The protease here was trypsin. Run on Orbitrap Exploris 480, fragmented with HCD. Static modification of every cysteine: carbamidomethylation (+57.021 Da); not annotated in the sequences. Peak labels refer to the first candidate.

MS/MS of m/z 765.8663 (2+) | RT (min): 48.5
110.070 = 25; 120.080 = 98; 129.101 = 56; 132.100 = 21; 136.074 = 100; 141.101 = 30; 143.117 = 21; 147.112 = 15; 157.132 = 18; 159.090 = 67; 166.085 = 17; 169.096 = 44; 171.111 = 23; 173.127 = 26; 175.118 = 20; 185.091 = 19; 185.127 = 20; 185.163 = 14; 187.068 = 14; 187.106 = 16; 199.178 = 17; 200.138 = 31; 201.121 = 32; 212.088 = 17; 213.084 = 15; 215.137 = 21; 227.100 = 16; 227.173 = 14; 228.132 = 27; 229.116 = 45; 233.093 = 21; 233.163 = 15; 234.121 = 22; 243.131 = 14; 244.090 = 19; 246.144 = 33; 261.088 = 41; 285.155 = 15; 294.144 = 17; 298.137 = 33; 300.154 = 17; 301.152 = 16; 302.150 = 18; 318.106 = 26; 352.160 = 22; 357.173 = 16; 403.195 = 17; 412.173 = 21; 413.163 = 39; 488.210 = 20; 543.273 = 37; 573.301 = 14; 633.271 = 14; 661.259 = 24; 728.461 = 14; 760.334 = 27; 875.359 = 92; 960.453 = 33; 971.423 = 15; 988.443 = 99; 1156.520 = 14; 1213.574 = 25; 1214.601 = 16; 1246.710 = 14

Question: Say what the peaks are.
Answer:
m/z 132.100: y1 +I
m/z 246.144: y2 +N
m/z 543.273: y5 +PAE
m/z 760.334: b6
m/z 875.359: b7 +D
m/z 988.443: b8 +I
m/z 228.132: y2-H2O
m/z 229.116: y2-NH3
m/z 357.173: y3-H2O
m/z 971.423: b8-NH3
m/z 234.121: a2
m/z 960.453: a8
m/z 298.137: PAE internal
m/z 352.160: DHV internal
m/z 110.070: Imm-H
m/z 120.080: Imm-F

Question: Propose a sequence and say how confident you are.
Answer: NFFDHVDIPAENI, 99%

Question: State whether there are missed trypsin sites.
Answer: No site was missed.

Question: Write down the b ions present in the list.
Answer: b6, b7 and b8.